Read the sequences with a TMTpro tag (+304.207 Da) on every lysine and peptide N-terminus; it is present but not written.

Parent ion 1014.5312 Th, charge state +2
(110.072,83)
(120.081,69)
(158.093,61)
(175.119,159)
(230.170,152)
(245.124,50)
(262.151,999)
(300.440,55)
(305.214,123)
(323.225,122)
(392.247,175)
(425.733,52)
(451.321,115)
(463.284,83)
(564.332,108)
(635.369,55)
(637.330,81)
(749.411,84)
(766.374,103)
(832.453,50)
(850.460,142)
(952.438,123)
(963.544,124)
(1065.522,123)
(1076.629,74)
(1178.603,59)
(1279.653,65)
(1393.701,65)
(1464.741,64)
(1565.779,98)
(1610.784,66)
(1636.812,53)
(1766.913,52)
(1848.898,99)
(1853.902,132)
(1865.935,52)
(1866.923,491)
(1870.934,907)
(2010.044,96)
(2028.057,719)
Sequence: SATANTILGEEIFDSR (almost certain, 99%)
Modifications: only the fixed ones
Calculated monoisotopic mass: 2027.0496 Da
Mass error: -0.9 ppm
Share of listed intensity explained: 62%
Bonds covered: 12 of 15
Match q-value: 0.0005
Species: Homo sapiens
Order not shown by the fragments: G9-E10, I12-D14
Identified fragments:
120.081,imm. F
158.093,y1-NH3
175.119,y1
245.124,y2-NH3
262.151,y2
305.214,cleaved tag
392.247,b1
463.284,b2
564.332,b3
635.369,b4
637.330,y5
749.411,b5
766.374,y6
832.453,b6-H2O
850.460,b6
952.438,y8
963.544,b7
1065.522,y9
1076.629,b8
1178.603,y10
1279.653,y11
1393.701,y12
1464.741,y13
1565.779,y14
1636.812,y15
1766.913,b14
2028.057,precursor

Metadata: Sample species: Homo sapiens. The digestion used trypsin. Instrument of acquisition: Q Exactive HF-X. Charge deconvolution was applied to those fragments whose charge was readable.